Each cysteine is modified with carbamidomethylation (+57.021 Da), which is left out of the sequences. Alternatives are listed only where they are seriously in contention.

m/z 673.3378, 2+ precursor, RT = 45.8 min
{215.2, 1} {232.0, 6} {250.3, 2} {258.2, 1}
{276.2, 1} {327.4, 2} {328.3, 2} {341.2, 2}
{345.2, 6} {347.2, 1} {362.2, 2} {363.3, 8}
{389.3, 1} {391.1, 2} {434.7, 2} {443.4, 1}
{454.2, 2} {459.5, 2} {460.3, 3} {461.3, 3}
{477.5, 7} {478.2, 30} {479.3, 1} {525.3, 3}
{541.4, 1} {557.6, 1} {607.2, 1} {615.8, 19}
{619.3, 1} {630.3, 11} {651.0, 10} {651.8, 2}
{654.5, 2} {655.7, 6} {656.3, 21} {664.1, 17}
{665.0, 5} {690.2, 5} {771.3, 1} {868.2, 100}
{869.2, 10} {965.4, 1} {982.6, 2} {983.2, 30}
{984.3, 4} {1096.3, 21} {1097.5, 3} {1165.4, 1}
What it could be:
#1 DK[Label:13C(6)]LDPDMALCR[Label:13C(6)], secure, 99%
PTMs: a heavy SILAC label on K2 and a heavy SILAC label on R11 | Calculated monoisotopic mass: 1344.6569 Da | Error: +3.1 ppm | Explained intensity: 80% | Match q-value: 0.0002 | Source protein: Procollagen-lysine,2-oxoglutarate 5-dioxygenase 2 (Plod2, Q9R0B9) | Residues: 485-495 | Species: Mus musculus | Precursor neutral mass: 1344.661 Da | Stretches of unproven order: P5-D6, A8-R11
Assignments:
525.3	y4
656.3	y5
868.2	y7
983.2	y8
1096.3	y9
615.8	y10++
250.3	b2
363.3	b3
478.2	b4
690.2	b6
232.0	b2-H2O
345.2	b3-H2O
460.3	b4-H2O
461.3	b4-NH3
664.1	precursor-H2O++
479.3	b4 13C
869.2	y7 13C
984.3	y8 13C
1097.5	y9 13C

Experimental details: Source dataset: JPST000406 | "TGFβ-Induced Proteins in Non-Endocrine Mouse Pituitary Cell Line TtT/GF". The biological source of the sample is Mus musculus. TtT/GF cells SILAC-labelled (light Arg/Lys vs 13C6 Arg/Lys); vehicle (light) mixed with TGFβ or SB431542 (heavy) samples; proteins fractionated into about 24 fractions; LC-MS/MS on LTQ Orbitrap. Recorded for this sample: strain: TtT/GF; material: cultured cells; silac mix: vehicle (light) and TGFβ (heavy); fraction: fraction 2. Proteolytic enzyme: trypsin. Tandem mass spectra were obtained on LTQ Orbitrap. Fragment tolerance: 0.5 m/z.